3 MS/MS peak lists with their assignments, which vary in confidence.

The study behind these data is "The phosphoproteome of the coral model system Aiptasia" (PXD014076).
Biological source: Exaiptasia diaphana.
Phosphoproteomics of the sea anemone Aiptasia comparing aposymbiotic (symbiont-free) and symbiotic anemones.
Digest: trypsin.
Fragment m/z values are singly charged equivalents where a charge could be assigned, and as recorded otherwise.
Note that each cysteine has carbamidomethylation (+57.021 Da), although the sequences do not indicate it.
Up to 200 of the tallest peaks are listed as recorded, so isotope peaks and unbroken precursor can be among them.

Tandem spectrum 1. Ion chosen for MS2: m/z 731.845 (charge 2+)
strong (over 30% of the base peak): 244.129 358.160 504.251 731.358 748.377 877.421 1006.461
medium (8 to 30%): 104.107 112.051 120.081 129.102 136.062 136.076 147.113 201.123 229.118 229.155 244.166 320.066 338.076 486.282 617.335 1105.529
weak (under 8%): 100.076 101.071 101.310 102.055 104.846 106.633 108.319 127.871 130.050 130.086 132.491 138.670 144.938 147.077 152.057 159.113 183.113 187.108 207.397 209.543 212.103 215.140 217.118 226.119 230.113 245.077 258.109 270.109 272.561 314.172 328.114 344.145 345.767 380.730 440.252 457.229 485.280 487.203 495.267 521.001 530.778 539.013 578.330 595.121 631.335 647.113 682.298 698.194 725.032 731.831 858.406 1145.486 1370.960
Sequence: LDEVEEMLTNNR (98%)
Formula: C59H99N17O24S
Cleavages seen: 7 of 11
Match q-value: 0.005
Order taken from the database: L1-D2, T9-R12
Ion assignments:
102.055 imm. E
201.123 a2
229.118 b2
344.145 int. DEV
358.160 b3
457.229 b4
487.203 int. EVEE
504.251 y4
617.335 y5
748.377 y6
877.421 y7
1006.461 y8
1105.529 y9

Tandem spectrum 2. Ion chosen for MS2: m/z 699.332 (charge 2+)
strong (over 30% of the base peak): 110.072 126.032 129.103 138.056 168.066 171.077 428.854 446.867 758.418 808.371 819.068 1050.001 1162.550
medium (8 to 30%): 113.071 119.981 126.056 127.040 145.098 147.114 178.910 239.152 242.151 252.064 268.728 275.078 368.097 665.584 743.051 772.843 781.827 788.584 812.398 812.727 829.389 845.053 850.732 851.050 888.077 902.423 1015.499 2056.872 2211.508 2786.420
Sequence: unidentified

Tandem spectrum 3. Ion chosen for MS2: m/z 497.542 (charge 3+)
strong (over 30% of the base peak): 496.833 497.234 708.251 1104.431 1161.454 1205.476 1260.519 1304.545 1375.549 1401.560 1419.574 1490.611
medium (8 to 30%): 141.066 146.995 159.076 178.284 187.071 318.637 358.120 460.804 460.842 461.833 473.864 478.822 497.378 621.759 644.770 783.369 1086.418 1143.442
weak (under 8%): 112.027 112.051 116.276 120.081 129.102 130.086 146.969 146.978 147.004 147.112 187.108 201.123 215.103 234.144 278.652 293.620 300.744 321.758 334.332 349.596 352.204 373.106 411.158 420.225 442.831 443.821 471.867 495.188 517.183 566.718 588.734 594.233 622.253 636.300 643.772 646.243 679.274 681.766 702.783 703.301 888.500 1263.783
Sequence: unidentified